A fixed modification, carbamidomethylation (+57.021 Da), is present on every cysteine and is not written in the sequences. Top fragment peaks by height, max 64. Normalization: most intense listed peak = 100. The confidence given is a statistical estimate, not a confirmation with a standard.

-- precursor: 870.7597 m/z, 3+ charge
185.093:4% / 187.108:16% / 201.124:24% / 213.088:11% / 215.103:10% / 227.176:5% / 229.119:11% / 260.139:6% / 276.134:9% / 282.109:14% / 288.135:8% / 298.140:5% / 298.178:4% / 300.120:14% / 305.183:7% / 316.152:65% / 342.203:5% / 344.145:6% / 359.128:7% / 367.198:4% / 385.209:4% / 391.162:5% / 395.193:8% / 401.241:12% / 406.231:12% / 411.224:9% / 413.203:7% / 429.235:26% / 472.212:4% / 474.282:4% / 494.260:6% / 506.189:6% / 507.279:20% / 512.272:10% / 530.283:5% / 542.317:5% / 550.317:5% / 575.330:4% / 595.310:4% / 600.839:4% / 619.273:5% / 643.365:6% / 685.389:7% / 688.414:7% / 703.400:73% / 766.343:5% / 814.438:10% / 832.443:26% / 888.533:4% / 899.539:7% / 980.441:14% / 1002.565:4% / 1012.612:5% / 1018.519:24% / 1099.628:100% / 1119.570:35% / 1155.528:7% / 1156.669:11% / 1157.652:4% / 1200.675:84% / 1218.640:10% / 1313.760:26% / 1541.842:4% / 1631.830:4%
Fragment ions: 703.400: y7; 316.152: int DSL; 1119.570: y10; 832.443: y8; 1018.519: y9; 507.279: y5; 187.108: a2; 980.441: b8; 300.120: int PDS; 282.109: int PDS-H2O; 406.231: y4; 401.241: int SLVT; 215.103: b2; 814.438: y8-H2O; 1218.640: y11; 512.272: int PDSLV; 305.183: y3; 685.389: y7-H2O; 413.203: int PDSL; 506.189: int FQDD; 344.145: int DDL; 391.162: int FQD; 298.140: int DSL-H2O; 298.178: int PVT
Sequence: DVFQDDLFPDSLVTWEPVTTGTK, highly likely, 90%
Modifications: none | Calculated mass: 2609.2537 Da | Mass error: +1.4 ppm | Explained intensity: 47% | Neutral mass: 2609.257 Da

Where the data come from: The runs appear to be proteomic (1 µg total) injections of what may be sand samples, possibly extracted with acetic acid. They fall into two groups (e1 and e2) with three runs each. The proteins had been digested by trypsin. Precursors were fragmented using HCD.